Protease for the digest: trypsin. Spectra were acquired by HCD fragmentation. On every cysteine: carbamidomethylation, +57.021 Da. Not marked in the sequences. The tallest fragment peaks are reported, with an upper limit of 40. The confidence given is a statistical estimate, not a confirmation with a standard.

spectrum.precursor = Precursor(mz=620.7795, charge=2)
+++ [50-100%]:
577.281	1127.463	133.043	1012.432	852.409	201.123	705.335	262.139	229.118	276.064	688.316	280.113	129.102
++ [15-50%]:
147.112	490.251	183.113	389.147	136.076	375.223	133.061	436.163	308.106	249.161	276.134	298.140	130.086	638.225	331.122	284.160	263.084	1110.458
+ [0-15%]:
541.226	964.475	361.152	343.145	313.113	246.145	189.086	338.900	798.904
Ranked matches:
1. IDCFQSDIDK [very strong, 99%]
Formula: C52H81N13O20S; Calculated mass: 1239.5442 Da; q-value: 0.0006; Measured neutral mass: 1239.544 Da; Order taken from the database: none
What each peak is: y1-18 = 129.102; y1-17 = 130.086; imm. C(cam) = 133.043; y1 = 147.112; a2 = 201.123; b2 = 229.118; y2 = 262.139; internal DC = 276.064; internal FQ = 276.134; internal CF = 308.106; internal QSD-18 = 313.113; internal QSD = 331.122; a3 = 361.152; y3 = 375.223; b3 = 389.147; internal CFQ = 436.163; y4 = 490.251; y5 = 577.281; y6-17 = 688.316; y6 = 705.335; y7 = 852.409; y8 = 1012.432; y9 = 1127.463